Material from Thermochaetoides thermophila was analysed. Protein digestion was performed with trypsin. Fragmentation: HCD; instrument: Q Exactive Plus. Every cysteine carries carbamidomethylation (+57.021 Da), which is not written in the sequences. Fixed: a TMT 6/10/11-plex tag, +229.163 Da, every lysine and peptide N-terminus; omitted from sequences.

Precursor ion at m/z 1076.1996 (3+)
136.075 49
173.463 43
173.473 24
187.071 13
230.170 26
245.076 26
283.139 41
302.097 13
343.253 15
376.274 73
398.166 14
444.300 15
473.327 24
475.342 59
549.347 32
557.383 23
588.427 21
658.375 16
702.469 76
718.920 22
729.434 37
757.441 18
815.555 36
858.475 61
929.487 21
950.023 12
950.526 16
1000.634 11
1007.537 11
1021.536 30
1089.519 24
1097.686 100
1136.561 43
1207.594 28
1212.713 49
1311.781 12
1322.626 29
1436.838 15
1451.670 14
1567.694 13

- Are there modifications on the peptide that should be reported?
  No, nothing to report.

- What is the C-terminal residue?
  Lysine, written K.

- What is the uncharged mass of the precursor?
  Taking the proton mass 1.00728 off the m/z and then multiplying by 3 gives 3225.577 Da.

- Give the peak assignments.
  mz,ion
376.274,y1
475.342,y2
588.427,y3
702.469,y4
815.555,y5
1000.634,y7
1097.686,y8
549.347,y8++
1212.713,y9
1311.781,y10
343.253,b1
444.300,b2
557.383,b3
729.434,b5
858.475,b6
1021.536,b7
1136.561,b8
1207.594,b9
1322.626,b10
1451.670,b11
187.071,int(DA)
245.076,int(DE)
283.139,int(PGQ)
302.097,int(GDE)
398.166,int(DPGQ)
136.075,immonium Y
230.170,whole tag

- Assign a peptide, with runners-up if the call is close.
  ITIGDEYDADEDEGYVDPGQINLVK
Conf.: firm
Not ruled out: n/a

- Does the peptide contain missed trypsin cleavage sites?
  Missed cleavages: none.

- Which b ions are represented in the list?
  b1, b2, b3, b5, b6, b7, b8, b9, b10 and b11.